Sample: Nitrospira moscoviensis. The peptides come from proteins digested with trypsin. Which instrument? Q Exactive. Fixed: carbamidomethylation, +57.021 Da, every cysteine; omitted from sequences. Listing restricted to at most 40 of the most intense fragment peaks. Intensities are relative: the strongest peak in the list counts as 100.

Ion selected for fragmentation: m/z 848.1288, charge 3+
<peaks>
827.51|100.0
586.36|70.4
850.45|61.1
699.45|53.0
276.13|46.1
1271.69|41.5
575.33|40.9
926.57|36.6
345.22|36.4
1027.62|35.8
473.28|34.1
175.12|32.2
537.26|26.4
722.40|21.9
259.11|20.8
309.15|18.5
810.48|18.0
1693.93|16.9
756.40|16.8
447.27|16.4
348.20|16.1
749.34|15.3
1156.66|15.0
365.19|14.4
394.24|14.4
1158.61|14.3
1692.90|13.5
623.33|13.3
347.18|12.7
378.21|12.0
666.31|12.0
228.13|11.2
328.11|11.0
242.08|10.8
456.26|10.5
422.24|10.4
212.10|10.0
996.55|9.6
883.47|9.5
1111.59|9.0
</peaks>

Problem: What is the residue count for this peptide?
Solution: A total of 22 residues.

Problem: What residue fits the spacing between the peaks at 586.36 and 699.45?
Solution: The peaks are 113.09 apart, matching leucine or isoleucine (L/I) with residue mass 113.08.

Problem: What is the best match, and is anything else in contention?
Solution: FQPIHVQPPNIDETVQIIQGLR, probability 99%

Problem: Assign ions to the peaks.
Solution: {"y7": 827.51, "y5": 586.36, "b7": 850.45, "y6": 699.45, "b2": 276.13, "b11": 1271.69, "internal PIHVQ": 575.33, "y8": 926.57, "y3": 345.22, "y9": 1027.62, "y4": 473.28, "y1": 175.12, "internal PPNID": 537.26, "b6": 722.40, "b2-NH3": 259.11, "internal PPN": 309.15, "y7-NH3": 810.48, "internal PIHV": 447.27, "internal PIH": 348.20, "y10": 1156.66, "internal HVQ": 365.19, "b10": 1158.61, "b5": 623.33, "internal PPNIDE": 666.31, "internal VQ": 228.13, "y4-NH3": 456.26, "internal VQPP": 422.24, "internal PN": 212.10}

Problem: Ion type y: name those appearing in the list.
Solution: y1, y3, y4, y5, y6, y7, y8, y9 and y10.

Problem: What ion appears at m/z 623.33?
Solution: That peak, m/z 623.33, is b5: the first 5 residues (FQPIH), charge 1+.

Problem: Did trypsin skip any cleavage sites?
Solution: Missed sites: 0.